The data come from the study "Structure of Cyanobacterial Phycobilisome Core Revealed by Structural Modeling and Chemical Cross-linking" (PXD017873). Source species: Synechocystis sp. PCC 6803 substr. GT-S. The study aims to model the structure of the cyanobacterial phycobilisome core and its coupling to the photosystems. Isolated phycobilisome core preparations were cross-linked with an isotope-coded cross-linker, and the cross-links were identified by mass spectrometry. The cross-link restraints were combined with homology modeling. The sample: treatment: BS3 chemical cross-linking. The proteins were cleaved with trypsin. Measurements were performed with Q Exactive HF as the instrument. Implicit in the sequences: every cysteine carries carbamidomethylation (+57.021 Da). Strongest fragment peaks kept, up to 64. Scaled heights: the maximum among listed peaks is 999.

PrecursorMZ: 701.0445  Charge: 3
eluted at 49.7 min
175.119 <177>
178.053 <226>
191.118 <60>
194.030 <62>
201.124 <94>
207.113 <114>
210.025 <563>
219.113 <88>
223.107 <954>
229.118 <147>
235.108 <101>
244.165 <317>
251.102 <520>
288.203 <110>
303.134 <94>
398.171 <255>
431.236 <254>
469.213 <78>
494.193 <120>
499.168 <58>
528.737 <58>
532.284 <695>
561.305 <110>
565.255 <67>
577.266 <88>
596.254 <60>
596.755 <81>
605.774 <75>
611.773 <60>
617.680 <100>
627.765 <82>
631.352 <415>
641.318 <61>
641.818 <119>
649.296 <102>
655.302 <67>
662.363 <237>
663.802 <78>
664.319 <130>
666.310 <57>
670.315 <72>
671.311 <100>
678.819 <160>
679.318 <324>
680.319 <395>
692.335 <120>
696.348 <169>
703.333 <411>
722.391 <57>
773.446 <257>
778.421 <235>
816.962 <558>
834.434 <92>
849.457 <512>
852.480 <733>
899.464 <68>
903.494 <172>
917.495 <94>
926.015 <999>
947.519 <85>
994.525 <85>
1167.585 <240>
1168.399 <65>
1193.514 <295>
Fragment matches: none made
Leading candidate: no reliable match
Neutral mass: 2100.112 Da